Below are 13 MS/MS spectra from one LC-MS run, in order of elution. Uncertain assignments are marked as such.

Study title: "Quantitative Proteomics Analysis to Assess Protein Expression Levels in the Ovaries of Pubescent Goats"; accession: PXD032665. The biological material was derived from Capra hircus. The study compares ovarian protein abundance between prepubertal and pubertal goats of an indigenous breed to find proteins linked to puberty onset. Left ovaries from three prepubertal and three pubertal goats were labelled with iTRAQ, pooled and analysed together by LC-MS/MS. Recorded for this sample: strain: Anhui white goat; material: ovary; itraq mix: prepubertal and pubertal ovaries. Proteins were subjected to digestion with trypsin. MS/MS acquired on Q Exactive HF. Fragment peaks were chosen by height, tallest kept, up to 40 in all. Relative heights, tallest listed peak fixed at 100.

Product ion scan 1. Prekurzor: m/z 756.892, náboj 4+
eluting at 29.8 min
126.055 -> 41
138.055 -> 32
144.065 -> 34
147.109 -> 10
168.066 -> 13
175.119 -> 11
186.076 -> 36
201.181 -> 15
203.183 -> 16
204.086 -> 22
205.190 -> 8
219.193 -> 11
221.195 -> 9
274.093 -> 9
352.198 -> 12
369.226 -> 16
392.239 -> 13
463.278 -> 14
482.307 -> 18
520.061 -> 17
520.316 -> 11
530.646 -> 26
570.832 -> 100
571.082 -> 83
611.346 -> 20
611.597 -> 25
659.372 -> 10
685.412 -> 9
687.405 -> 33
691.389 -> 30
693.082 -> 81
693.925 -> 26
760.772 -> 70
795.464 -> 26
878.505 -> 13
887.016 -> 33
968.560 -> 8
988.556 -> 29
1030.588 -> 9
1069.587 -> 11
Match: unidentified

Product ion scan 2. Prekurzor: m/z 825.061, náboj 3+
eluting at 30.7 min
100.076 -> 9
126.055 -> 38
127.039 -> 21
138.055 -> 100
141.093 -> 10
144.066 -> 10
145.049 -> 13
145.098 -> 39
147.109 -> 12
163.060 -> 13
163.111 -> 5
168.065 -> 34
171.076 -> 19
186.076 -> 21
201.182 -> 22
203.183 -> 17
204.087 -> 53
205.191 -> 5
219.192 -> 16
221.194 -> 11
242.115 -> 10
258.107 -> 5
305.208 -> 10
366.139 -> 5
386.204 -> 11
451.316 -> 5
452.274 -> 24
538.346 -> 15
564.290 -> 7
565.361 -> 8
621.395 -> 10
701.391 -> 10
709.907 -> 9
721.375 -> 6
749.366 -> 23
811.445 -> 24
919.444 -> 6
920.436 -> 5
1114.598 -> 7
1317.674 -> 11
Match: [+304.2054]-FLSN[+1054.3700]DSK[+304.2054]
Match confidence: 90%
Lower-ranked matches: none
Calculated mass: 2472.1727 Da
Share of listed intensity explained: 45%
Fragment ions: 138.055 (oxonium HexNAc fragment), 144.066 (oxonium HexNAc fragment), 168.065 (oxonium HexNAc-2H2O), 186.076 (oxonium HexNAc-H2O), 204.087 (oxonium HexNAc), 366.139 (oxonium HexHexNAc), 451.316 (y1), 452.274 (b1), 538.346 (y2), 565.361 (b2), 709.907 (Y0 2+), 811.445 (Y1 2+)

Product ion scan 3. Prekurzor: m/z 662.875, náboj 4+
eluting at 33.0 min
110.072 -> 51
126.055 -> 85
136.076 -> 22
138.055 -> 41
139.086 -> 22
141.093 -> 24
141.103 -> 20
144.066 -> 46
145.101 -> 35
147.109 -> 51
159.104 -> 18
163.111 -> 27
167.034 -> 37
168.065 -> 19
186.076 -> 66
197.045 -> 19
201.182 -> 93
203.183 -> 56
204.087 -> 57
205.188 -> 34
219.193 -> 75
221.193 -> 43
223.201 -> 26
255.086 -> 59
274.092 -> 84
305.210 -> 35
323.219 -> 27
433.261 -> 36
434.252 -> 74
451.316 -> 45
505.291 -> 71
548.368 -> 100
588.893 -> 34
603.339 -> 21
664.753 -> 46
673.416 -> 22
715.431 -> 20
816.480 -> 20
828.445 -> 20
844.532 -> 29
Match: [+304.2054]-EAPLT[+656.2276]PK[+304.2054]VPK[+304.2054]
Match confidence: 90%
Lower-ranked matches: none
Calculated mass: 2647.4823 Da
Share of listed intensity explained: 46%
Fragment ions: 138.055 (oxonium HexNAc fragment), 144.066 (oxonium HexNAc fragment), 168.065 (oxonium HexNAc-2H2O), 186.076 (oxonium HexNAc-H2O), 204.087 (oxonium HexNAc), 274.092 (oxonium NeuAc-H2O), 305.210 (cleaved tag), 434.252 (b1), 451.316 (y1), 505.291 (b2), 548.368 (y2), 588.893 (y5 2+), 664.753 (Y0 3+), 673.416 (b7 2+), 715.431 (b4), 816.480 (b5)

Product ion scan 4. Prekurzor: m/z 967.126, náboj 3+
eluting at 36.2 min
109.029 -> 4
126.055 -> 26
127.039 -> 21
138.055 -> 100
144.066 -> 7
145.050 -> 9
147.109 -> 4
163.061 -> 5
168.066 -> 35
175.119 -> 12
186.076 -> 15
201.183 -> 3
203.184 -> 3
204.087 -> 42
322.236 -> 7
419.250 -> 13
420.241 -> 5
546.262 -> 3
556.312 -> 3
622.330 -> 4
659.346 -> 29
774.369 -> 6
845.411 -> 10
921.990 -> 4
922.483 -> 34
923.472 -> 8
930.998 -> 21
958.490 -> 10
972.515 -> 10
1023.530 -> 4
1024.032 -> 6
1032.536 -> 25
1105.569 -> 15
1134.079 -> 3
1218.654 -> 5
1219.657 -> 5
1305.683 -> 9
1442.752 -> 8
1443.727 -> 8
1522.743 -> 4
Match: [+304.2054]-N[+1038.3751]HSIFLADINQER
Match confidence: 90%
Lower-ranked matches: none
Calculated mass: 2898.3548 Da
Share of listed intensity explained: 69%
Fragment ions: 138.055 (oxonium HexNAc fragment), 144.066 (oxonium HexNAc fragment), 168.066 (oxonium HexNAc-2H2O), 175.119 (y1), 186.076 (oxonium HexNAc-H2O), 204.087 (oxonium HexNAc), 419.250 (b1), 546.262 (y4), 556.312 (b2), 659.346 (y5), 774.369 (y6), 845.411 (y7), 930.998 (Y0 2+), 958.490 (y8), 1032.536 (Y1 2+), 1105.569 (y9), 1134.079 (Y2 2+), 1218.654 (y10), 1219.657 (y10 M+1), 1305.683 (y11), 1442.752 (y12)

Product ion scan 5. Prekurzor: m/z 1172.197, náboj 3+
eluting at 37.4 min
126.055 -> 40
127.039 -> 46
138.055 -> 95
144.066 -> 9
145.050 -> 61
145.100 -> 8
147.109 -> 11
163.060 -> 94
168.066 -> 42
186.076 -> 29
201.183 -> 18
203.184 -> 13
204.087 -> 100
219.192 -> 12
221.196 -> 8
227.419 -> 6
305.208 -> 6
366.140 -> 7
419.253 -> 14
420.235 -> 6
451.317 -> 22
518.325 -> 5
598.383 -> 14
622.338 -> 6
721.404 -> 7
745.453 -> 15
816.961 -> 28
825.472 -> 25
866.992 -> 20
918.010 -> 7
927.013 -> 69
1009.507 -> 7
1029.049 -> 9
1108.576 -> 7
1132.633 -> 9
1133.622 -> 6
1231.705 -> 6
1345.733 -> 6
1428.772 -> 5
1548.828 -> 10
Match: [+304.2054]-N[+1864.6342]VSSNVFFK[+304.2054]
Match confidence: 90%
Lower-ranked matches: none
Calculated mass: 3513.5740 Da
Share of listed intensity explained: 51%
Fragment ions: 138.055 (oxonium HexNAc fragment), 144.066 (oxonium HexNAc fragment), 168.066 (oxonium HexNAc-2H2O), 186.076 (oxonium HexNAc-H2O), 204.087 (oxonium HexNAc), 366.140 (oxonium HexHexNAc), 419.253 (b1), 451.317 (y1), 518.325 (b2), 598.383 (y2), 745.453 (y3), 825.472 (Y0 2+), 927.013 (Y1 2+), 1132.633 (y7), 1231.705 (y8)

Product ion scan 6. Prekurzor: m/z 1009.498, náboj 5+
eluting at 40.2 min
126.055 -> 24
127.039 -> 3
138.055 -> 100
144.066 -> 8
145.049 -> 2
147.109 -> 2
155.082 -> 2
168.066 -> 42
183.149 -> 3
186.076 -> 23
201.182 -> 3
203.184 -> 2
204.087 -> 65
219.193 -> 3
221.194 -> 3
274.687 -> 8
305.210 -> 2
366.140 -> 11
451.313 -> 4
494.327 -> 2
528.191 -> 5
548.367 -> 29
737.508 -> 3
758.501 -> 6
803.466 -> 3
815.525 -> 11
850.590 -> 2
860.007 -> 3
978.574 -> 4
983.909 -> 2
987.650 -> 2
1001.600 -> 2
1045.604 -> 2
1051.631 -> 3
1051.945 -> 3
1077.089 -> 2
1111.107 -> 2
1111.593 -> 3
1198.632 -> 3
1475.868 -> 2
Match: none found

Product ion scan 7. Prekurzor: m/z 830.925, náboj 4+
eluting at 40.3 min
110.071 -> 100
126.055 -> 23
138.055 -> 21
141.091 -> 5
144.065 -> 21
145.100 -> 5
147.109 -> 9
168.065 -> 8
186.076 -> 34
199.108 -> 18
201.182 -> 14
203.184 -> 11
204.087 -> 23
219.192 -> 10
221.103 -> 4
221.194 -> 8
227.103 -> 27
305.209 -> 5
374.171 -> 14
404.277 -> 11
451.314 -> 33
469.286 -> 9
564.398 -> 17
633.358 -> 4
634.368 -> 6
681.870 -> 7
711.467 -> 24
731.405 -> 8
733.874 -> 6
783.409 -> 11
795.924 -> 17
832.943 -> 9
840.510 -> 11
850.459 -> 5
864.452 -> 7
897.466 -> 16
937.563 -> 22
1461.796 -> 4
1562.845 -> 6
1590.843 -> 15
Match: unassigned

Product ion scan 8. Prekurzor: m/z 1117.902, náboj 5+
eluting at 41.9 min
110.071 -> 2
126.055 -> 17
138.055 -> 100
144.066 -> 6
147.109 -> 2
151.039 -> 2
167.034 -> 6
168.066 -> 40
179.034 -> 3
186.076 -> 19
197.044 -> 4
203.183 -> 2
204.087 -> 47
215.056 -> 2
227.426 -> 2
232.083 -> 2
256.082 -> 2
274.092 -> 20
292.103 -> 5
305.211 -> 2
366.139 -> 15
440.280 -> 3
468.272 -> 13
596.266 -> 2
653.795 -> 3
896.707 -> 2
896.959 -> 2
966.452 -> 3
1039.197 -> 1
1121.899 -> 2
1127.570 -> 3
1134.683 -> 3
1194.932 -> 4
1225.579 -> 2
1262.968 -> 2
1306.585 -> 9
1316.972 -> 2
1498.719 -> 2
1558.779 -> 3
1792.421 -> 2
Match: none found

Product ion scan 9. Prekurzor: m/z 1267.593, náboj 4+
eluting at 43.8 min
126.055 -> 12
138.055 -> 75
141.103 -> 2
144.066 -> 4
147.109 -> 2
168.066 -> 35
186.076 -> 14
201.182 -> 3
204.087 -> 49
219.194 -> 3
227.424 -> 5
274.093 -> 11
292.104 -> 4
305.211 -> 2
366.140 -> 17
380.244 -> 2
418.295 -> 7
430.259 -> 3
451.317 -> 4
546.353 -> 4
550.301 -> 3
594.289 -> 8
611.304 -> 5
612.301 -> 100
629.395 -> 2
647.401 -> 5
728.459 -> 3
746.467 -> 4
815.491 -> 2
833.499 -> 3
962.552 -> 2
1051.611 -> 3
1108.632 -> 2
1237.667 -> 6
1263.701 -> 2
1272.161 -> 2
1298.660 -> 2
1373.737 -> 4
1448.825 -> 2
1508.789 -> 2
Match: unknown

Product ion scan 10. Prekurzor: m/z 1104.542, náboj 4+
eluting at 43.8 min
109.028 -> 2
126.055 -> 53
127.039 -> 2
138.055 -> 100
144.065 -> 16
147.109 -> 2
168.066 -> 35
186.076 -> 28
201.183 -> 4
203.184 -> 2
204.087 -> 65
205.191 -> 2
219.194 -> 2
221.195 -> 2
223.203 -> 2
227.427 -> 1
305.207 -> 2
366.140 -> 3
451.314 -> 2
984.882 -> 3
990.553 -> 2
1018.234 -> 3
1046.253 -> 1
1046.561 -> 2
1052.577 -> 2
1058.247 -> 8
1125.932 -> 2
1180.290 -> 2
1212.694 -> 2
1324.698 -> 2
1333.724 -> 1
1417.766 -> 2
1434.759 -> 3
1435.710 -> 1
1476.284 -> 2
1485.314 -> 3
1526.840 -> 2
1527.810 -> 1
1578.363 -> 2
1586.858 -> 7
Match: no peptide assigned

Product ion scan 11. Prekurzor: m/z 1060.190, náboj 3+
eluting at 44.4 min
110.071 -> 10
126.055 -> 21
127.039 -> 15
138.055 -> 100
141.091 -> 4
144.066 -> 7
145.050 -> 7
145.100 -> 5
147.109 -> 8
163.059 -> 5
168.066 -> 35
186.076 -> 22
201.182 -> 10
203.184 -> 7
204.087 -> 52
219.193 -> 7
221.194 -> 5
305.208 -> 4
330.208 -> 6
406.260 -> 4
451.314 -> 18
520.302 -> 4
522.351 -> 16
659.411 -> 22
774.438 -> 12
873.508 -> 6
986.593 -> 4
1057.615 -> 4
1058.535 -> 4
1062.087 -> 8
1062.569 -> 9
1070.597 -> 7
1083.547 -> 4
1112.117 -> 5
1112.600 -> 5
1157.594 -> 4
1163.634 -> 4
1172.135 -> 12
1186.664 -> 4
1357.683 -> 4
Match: [+304.2054]-TNSTFVEALVDHAK[+304.2054] carrying about 1038 Da of N-glycan of unsettled composition
Match confidence: 90%
Lower-ranked matches: none
Fragment ions: 110.071 (immonium H), 138.055 (oxonium HexNAc fragment), 144.066 (oxonium HexNAc fragment), 168.066 (oxonium HexNAc-2H2O), 186.076 (oxonium HexNAc-H2O), 204.087 (oxonium HexNAc), 305.208 (cleaved tag), 330.208 (y3 2+), 406.260 (b1), 451.314 (y1), 520.302 (b2), 522.351 (y2), 659.411 (y3), 774.438 (y4), 873.508 (y5), 986.593 (y6), 1057.615 (y7), 1070.597 (Y0 2+), 1083.547 (b7), 1172.135 (Y1 2+), 1186.664 (y8)

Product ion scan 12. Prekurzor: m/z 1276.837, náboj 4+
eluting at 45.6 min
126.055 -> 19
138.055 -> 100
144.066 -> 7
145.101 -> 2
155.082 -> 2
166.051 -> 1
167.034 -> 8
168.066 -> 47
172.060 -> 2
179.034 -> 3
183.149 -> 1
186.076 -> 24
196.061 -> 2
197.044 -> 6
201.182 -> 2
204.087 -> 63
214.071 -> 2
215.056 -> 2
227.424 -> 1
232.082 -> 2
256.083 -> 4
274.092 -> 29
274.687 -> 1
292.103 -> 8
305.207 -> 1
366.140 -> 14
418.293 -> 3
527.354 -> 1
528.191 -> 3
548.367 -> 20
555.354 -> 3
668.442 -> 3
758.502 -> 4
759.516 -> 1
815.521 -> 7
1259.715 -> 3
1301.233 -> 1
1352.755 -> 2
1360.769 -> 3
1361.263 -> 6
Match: no peptide assigned

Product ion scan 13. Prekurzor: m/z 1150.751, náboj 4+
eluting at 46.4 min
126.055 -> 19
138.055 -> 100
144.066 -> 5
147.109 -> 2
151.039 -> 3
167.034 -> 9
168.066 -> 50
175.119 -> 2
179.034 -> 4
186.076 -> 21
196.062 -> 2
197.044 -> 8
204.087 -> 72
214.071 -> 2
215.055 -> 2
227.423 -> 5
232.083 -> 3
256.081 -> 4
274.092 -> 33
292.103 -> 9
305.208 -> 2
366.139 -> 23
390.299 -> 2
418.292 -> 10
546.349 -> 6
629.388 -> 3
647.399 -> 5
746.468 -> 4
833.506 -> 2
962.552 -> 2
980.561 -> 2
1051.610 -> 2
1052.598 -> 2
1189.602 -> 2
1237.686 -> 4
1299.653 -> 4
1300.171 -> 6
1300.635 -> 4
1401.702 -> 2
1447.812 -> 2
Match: unknown